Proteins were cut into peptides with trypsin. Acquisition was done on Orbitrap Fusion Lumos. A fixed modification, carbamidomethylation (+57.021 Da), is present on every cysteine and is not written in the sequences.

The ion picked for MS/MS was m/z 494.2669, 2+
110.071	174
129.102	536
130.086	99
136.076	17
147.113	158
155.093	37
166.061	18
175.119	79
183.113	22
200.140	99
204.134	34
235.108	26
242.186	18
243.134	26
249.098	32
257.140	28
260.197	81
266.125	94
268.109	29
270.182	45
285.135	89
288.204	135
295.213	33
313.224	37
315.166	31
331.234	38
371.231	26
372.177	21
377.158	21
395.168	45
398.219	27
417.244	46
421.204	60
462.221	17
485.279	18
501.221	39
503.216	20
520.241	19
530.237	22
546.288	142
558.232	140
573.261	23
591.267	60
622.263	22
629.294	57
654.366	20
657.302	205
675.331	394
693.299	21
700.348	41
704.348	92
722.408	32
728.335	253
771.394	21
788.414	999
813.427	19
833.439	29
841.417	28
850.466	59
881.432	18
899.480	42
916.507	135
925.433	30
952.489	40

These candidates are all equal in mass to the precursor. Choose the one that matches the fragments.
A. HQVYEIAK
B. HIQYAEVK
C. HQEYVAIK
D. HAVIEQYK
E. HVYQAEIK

Answer: C

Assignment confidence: 0.99
Labelled peaks: 110.071 -> immonium H, 129.102 -> y1-H2O, 130.086 -> y1-NH3, 136.076 -> immonium Y, 147.113 -> y1, 242.186 -> y2-H2O, 249.098 -> b2-NH3, 260.197 -> y2, 266.125 -> b2, 331.234 -> y3, 377.158 -> b3-H2O, 395.168 -> b3, 520.241 -> internal-QEYV, 530.237 -> a4, 558.232 -> b4, 657.302 -> b5, 722.408 -> y6, 728.335 -> b6, 813.427 -> a7, 833.439 -> y7-NH3, 841.417 -> b7, 850.466 -> y7
Another precursor seems to contribute: AKLEEEIR (2+, m/z 494.28): 175.119 -> y1, 200.140 -> b2, 288.204 -> y2, 313.224 -> b3, 417.244 -> y3, 546.288 -> y4, 675.331 -> y5, 700.348 -> b6, 788.414 -> y6, 916.507 -> y7